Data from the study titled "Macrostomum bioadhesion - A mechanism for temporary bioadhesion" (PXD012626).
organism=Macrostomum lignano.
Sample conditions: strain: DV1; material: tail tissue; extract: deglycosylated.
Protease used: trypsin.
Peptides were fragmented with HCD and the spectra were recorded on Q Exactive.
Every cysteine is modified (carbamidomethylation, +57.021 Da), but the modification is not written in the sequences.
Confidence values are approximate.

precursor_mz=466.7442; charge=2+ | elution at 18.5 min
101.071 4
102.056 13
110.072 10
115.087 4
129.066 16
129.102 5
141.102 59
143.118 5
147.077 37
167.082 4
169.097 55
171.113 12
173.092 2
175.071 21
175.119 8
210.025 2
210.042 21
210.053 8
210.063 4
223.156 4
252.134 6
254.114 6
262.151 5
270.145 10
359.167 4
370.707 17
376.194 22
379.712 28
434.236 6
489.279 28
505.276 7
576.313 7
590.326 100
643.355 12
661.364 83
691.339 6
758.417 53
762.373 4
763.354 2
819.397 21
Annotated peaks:
175.12 → y1 +R
434.24 → y4 +TTG
505.28 → y5 +A
576.31 → y6 +A
691.34 → y7 +D
762.37 → y8 +A
819.40 → y9 +G
171.11 → b2 +IG
143.12 → a2
Best candidate: IGADAATTGR
Chance of being right: 90%
Elemental formula: C37H65N13O15; Mass error: +1.6 ppm; Intensity explained: 11%; Bond coverage: 7 of 9; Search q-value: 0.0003; Source protein: FAS1 domain-containing protein (A0A1I8JED0); Taxon: Macrostomum lignano; Observed mass: 931.474 Da; Residues the ladder does not order: T7-G9